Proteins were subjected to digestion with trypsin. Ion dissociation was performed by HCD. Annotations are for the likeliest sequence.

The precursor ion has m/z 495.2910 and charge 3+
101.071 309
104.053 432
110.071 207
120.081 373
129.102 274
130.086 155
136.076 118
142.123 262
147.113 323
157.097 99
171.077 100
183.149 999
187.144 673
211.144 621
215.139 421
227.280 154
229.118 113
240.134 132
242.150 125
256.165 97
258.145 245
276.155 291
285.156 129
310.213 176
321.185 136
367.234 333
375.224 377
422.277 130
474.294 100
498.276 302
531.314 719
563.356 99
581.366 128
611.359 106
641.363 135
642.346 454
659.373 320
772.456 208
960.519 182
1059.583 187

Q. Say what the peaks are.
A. 147.113 -> y1 +K, 276.155 -> y2 +E, 375.224 -> y3 +V, 474.294 -> y4 +V, 531.314 -> y5 +G, 659.373 -> y6 +Q, 772.456 -> y7 +L, 960.519 -> y9 +GM, 1059.583 -> y10 +V, 215.139 -> b2 +IT, 581.366 -> b6, 129.102 -> y1-H2O, 130.086 -> y1-NH3, 258.145 -> y2-H2O, 641.363 -> y6-H2O, 642.346 -> y6-NH3, 321.185 -> y6-H2O^2, 563.356 -> b6-H2O, 187.144 -> a2, 157.097 -> internal VG, 183.149 -> internal PI-CO, 211.144 -> internal PI, 229.118 -> internal VE, 242.150 -> internal LQ, 256.165 -> internal GVV, 285.156 -> internal QGV, 310.213 -> internal PIV, 367.234 -> internal PIVG, 498.276 -> internal PIVGM, 611.359 -> internal PIVGML, 101.071 -> immonium Q, 104.053 -> immonium M

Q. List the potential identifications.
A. ITPIVGMLQGVVEK
Assignment confidence: 99%
Other contenders: none in contention

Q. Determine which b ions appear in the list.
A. b2 and b6.

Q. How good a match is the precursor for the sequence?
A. Using the theoretical m/z of 495.2899, one obtains an error of +2.1 ppm.

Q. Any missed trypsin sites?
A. No missed sites.